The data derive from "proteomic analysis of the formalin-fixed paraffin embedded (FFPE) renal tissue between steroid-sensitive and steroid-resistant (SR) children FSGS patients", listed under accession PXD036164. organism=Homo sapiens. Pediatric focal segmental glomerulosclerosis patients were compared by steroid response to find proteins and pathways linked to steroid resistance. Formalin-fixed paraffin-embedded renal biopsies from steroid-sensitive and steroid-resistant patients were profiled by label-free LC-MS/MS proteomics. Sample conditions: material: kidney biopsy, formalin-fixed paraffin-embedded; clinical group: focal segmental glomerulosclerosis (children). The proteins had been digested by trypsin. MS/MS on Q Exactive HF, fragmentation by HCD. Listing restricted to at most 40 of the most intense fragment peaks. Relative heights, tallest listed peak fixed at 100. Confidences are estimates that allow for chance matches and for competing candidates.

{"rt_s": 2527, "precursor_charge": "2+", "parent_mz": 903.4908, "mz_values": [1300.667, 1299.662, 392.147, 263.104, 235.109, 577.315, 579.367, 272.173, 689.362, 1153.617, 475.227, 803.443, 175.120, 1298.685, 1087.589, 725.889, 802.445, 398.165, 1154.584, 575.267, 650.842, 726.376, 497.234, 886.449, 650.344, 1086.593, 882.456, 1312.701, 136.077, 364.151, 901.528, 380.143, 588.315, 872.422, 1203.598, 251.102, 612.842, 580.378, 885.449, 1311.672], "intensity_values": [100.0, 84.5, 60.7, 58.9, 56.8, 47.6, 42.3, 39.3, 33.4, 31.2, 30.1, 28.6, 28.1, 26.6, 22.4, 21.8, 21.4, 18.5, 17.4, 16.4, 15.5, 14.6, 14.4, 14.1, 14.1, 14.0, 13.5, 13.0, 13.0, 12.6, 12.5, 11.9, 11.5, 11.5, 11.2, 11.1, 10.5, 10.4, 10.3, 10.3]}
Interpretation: LLEPEAPGLC(+47.98)RPPLPR
Match confidence: 35%
Neutral mass: 1804.967 Da
Ion assignments:
  577.315 y10^2+
  579.367 y5
  272.173 y2
  1153.617 y10
  175.120 y1
  725.889 y13^2+
  575.267 PGLC(+47.98)R internal
  886.449 y7
  612.842 y11^2+